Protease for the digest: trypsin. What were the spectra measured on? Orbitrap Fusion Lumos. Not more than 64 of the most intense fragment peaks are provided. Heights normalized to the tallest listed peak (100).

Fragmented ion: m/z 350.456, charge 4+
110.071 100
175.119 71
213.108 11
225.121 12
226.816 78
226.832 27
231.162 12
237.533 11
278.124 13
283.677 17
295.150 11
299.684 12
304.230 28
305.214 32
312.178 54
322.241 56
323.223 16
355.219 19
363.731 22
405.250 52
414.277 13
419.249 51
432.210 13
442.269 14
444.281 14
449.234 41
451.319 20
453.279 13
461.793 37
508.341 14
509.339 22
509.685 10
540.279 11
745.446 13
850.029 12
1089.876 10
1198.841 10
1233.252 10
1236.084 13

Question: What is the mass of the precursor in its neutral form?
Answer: Neutral mass = 4 × (m/z − 1.00728) = 1397.795 Da.

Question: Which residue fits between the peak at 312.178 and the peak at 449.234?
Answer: The spacing comes out at 137.056. That corresponds to histidine (H), residue mass 137.059.

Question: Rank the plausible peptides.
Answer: (+304.21)-RFTQIHHR
Certainty: high, 99%
Close rivals: -

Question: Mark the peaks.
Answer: 110.071 (imm H); 175.119 (y(1)); 312.178 (y(2)); 419.249 (b(4)++); 449.234 (y(3)); 305.214 (cleaved tag); 355.219 (b(3)++); 432.210 (y(3)-NH3); 225.121 (y(3)++); 231.162 (b(1)++); 295.150 (y(2)-NH3)

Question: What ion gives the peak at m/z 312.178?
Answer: You are looking at y(2) at m/z 312.178, which corresponds to the last 2 residues (HR), charge 1+.

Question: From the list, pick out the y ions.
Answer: y1, y2 and y3.

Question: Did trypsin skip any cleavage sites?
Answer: Cleavage was missed after R1, for a total of 1.

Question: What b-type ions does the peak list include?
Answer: b1, b3 and b4.